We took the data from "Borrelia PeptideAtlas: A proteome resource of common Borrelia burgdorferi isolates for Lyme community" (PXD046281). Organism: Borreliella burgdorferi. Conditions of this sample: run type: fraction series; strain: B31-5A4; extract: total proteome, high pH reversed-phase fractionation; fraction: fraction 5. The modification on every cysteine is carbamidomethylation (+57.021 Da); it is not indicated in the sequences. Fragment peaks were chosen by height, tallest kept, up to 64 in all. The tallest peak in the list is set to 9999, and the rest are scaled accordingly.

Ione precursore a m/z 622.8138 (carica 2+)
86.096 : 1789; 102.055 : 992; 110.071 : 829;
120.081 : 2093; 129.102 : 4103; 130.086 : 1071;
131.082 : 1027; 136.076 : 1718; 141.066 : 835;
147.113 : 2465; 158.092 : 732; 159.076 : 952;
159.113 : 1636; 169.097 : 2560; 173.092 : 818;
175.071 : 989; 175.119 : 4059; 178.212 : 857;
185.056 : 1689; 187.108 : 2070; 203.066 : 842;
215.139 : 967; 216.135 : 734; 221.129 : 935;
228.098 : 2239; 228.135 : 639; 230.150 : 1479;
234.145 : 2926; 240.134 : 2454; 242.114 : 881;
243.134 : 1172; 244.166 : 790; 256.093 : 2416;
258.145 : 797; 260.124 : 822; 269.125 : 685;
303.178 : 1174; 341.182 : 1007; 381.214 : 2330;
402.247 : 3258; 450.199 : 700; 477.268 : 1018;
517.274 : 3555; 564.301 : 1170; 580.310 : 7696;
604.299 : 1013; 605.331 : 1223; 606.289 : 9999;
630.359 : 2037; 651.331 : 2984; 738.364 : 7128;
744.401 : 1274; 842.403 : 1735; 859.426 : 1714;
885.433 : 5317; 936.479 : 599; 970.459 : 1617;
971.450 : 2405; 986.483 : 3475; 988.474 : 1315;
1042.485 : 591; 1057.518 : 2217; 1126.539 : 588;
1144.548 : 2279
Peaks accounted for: y_1 +R = 175.119; y_3 +QV = 402.247; y_4 +D = 517.274; y_5 +I = 630.359; b_2 +(-17.03)-QK = 240.134; b_8 = 971.450; y_1-NH3 = 158.092; y_8-NH3 = 988.474; imm(L/I) = 86.096
Best candidate: (-17.03)-QKM(+15.99)LDIDQVR
Match confidence: 0.90
Modifications: cyclisation to pyroglutamate on the N-terminus and oxidation on M3
Chemical formula: C52H89N15O18S
Monoisotopic mass: 1243.6231 Da
Bonds covered: 6 of 9
Order not shown by the fragments: Q1-K2, M3-D5